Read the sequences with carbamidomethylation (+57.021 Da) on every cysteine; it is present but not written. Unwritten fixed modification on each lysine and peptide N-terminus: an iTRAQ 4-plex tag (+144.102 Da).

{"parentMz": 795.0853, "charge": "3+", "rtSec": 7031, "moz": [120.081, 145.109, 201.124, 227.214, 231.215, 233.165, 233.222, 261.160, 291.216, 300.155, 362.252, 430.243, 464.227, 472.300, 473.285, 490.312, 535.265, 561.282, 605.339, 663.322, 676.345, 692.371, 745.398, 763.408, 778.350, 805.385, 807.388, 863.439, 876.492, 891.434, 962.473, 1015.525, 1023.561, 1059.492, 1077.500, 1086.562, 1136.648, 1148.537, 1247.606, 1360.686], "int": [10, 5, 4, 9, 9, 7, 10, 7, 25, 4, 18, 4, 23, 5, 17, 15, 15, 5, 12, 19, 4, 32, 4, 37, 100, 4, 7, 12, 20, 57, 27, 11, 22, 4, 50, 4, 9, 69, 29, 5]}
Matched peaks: 291.216 [y_1 +K] | 362.252 [y_2 +A] | 490.312 [y_3 +Q] | 605.339 [y_4 +D] | 692.371 [y_5 +S] | 763.408 [y_6 +A] | 876.492 [y_7 +L] | 1023.561 [y_8 +F] | 1136.648 [y_9 +L] | 464.227 [b_3 +FGD] | 535.265 [b_4 +A] | 663.322 [b_5 +Q] | 778.350 [b_6 +D] | 891.434 [b_7 +I] | 962.473 [b_8 +A] | 1077.500 [b_9 +D] | 1148.537 [b_10 +A] | 1247.606 [b_11 +V] | 1360.686 [b_12 +L] | 472.300 [y_3-H2O] | 473.285 [y_3-NH3] | 745.398 [y_6-H2O] | 1059.492 [b_9-H2O] | 863.439 [a_7] | 233.165 [internal LF-CO] | 261.160 [internal LF] | 300.155 [internal DIA] | 120.081 [Imm-F] | 145.109 [whole tag]
Candidate: FGDAQDIADAVLFLASDQAK
Confidence: 0.99
Modifications: only the fixed ones; Explained intensity: 90%; From protein: 3-oxoacyl-[acyl-carrier-protein] reductase (fabG, A0A4T9VSS8); Protein positions: 213-232; Measured neutral mass: 2382.234 Da; Residues the ladder does not order: F1-D3

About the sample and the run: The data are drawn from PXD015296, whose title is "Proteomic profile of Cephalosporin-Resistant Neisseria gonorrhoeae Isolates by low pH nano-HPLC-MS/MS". Species of origin: Neisseria gonorrhoeae. Conditions of this sample: material: cells; medium: GC agar; time: 20 h growth; extract: whole-cell lysate, tryptic peptides; itraq channels: reference strain ATCC 49226 (114) and three cephalosporin-resistant clinical isolates (115, 116, 117). Digestion protease: trypsin. What were the spectra measured on? Q Exactive.